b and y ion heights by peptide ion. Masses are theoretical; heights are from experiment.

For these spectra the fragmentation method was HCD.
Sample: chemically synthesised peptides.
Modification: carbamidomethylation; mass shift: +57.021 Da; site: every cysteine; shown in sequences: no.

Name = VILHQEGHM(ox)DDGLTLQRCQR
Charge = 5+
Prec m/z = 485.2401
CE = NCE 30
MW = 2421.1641
质荷比, 相对强度, 归属
175.119, 12, y(1)
213.160, 22, b(2)
374.188, 12, y(5)++
430.730, 35, y(6)++
457.746, 5, b(8)++
463.208, 7, y(3)
481.253, 100, y(7)++
503.570, 8, y(12)+++
549.256, 38, y(13)+++
566.306, 88, y(9)++
568.263, 16, y(14)+++
611.277, 8, y(15)+++
623.820, 43, y(10)++
646.290, 5, b(11)++
653.964, 22, y(16)+++
674.801, 28, b(12)++
681.333, 72, y(11)++
699.650, 61, y(17)+++
737.344, 14, y(18)+++
754.851, 31, y(12)++
916.412, 7, y(15)++
980.442, 7, y(16)++
$$$$

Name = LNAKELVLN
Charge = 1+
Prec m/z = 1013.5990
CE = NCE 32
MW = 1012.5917
质荷比, 相对强度, 归属
228.134, 44, b(2)
299.171, 42, b(3)
427.266, 25, b(4)
556.309, 100, b(5)
669.393, 76, b(6)
768.461, 82, b(7)
881.545, 31, b(8)
$$$$

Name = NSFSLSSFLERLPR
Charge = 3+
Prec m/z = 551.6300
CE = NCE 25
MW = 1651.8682
质荷比, 相对强度, 归属
202.082, 17, b(2)
349.151, 10, b(3)
436.183, 2, b(4)
465.780, 2, y(7)++
509.296, 6, y(8)++
552.812, 33, y(9)++
609.354, 24, y(10)++
652.870, 100, y(11)++
726.404, 92, y(12)++
769.920, 15, y(13)++
$$$$

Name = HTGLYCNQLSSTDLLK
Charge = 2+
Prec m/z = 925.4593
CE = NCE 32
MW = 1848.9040
质荷比, 相对强度, 归属
147.113, 51, y(1)
239.114, 100, b(2)
260.197, 50, y(2)
296.135, 17, b(3)
373.281, 30, y(3)
409.219, 36, b(4)
487.711, 19, b(8)++
488.308, 16, y(4)
544.253, 15, b(9)++
572.283, 25, b(5)
587.769, 14, b(10)++
589.356, 13, y(5)
639.822, 1, y(11)++
676.388, 22, y(6)
732.313, 13, b(6)
739.322, 7, b(13)++
763.420, 37, y(7)
846.356, 12, b(7)
856.930, 3, y(15)++
876.504, 21, y(8)
974.415, 32, b(8)
1004.562, 9, y(9)
1087.499, 43, b(9)
1118.605, 18, y(10)
1174.531, 18, b(10)
1261.563, 8, b(11)
1278.636, 29, y(11)
1362.611, 3, b(12)
1441.699, 27, y(12)
1477.638, 44, b(13)
1554.783, 7, y(13)
1590.722, 22, b(14)
1611.805, 41, y(14)
1703.806, 9, b(15)
1712.852, 13, y(15)
$$$$

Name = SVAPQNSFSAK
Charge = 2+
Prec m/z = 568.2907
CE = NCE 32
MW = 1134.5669
质荷比, 相对强度, 归属
147.113, 10, y(1)
187.108, 51, b(2)
218.150, 3, y(2)
258.145, 12, b(3)
305.182, 6, y(3)
327.166, 12, y(6)++
391.196, 1, y(7)++
439.722, 100, y(8)++
452.250, 3, y(4)
475.241, 21, y(9)++
539.282, 5, y(5)
653.325, 20, y(6)
781.384, 15, y(7)
878.437, 56, y(8)
949.474, 26, y(9)
$$$$

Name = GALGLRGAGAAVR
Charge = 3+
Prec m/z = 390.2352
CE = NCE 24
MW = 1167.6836
质荷比, 相对强度, 归属
129.066, 5, b(2)
173.116, 1, y(3)++
175.119, 2, y(1)
208.634, 1, y(4)++
237.145, 1, y(5)++
242.150, 1, b(3)
274.187, 1, y(2)
284.682, 1, b(6)++
299.171, 1, b(4)
345.224, 2, y(3)
348.711, 1, b(8)++
377.222, 1, b(9)++
379.225, 2, y(8)++
416.262, 1, y(4)
435.767, 9, y(9)++
464.278, 100, y(10)++
473.283, 3, y(5)
520.820, 63, y(11)++
544.320, 1, y(6)
556.338, 1, y(12)++
568.357, 1, b(6)
601.342, 2, y(7)
625.378, 1, b(7)
696.415, 1, b(8)
753.437, 1, b(9)
$$$$

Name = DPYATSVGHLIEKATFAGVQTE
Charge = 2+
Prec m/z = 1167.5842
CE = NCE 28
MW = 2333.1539
质荷比, 相对强度, 归属
148.060, 7, y(1)
213.087, 5, b(2)
249.108, 10, y(2)
376.150, 16, b(3)
377.167, 29, y(3)
447.187, 19, b(4)
476.235, 4, y(4)
533.257, 11, y(5)
548.235, 14, b(5)
604.294, 29, y(6)
635.267, 8, b(6)
734.336, 8, b(7)
751.362, 17, y(7)
791.357, 10, b(8)
850.454, 5, y(16)++
852.410, 12, y(8)
865.941, 3, b(16)++
901.460, 14, b(17)++
923.447, 5, y(9)
928.416, 16, b(9)
929.970, 11, b(18)++
944.494, 13, y(18)++
979.505, 40, b(19)++
980.013, 41, y(19)++
1041.500, 21, b(10)
1043.534, 52, b(20)++
1051.542, 15, y(10)
1061.544, 12, y(20)++
1094.058, 37, b(21)++
1110.071, 100, y(21)++
1154.584, 32, b(11)
1180.584, 13, y(11)
1283.627, 16, b(12)
1293.668, 8, y(12)
1411.722, 6, b(13)
1600.833, 4, y(15)
$$$$

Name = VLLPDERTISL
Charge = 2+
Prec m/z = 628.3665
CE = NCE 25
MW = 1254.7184
质荷比, 相对强度, 归属
132.102, 16, y(1)
213.160, 61, b(2)
219.134, 5, y(2)
326.244, 18, b(3)
465.748, 70, y(8)++
522.290, 54, y(9)++
562.819, 5, b(10)++
718.409, 8, y(6)
833.436, 7, y(7)
930.489, 100, y(8)
1043.573, 22, y(9)
$$$$

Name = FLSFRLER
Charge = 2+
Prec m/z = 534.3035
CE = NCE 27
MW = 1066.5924
质荷比, 相对强度, 归属
175.119, 100, y(1)
261.160, 31, b(2)
304.162, 6, y(2)
348.192, 6, b(3)
360.711, 5, y(5)++
404.227, 12, y(6)++
417.246, 9, y(3)
460.769, 8, y(7)++
651.361, 8, b(5)
720.415, 2, y(5)
764.445, 4, b(6)
807.447, 10, y(6)
893.488, 81, b(7)
$$$$

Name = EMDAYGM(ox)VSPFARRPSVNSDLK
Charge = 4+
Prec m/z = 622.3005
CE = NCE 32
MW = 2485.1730
质荷比, 相对强度, 归属
147.113, 40, y(1)
260.197, 100, y(2)
261.090, 5, b(2)
376.117, 4, b(3)
525.286, 3, y(14)+++
558.309, 7, y(15)+++
586.331, 3, y(10)++
607.321, 9, y(16)+++
621.849, 13, y(11)++
626.328, 73, y(17)+++
675.367, 3, y(6)
680.683, 40, y(18)+++
704.362, 21, y(19)+++
742.704, 22, y(20)+++
743.910, 4, y(13)++
787.426, 12, y(14)++
836.960, 10, y(15)++
938.989, 13, y(17)++
1020.520, 4, y(18)++
$$$$

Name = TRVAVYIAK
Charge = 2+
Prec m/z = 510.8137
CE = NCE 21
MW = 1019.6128
质荷比, 相对强度, 归属
147.113, 64, y(1)
218.150, 79, y(2)
258.156, 8, b(2)
331.234, 13, y(3)
345.700, 5, b(6)++
402.242, 24, b(7)++
437.761, 14, b(8)++
494.297, 14, y(4)
527.330, 15, b(5)
690.393, 50, b(6)
763.471, 12, y(7)
803.477, 89, b(7)
874.515, 100, b(8)
$$$$

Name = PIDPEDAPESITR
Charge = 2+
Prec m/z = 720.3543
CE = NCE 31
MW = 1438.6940
质荷比, 相对强度, 归属
175.119, 9, y(1)
211.144, 27, b(2)
276.167, 3, y(2)
326.171, 91, b(3)
351.693, 2, y(6)++
389.251, 1, y(3)
476.283, 6, y(4)
552.266, 3, b(5)
557.772, 31, y(10)++
615.286, 13, y(11)++
667.293, 5, b(6)
702.378, 43, y(6)
738.330, 5, b(7)
773.415, 35, y(7)
888.442, 20, y(8)
1017.485, 9, y(9)
1114.537, 100, y(10)
1229.564, 44, y(11)
1342.649, 5, y(12)
$$$$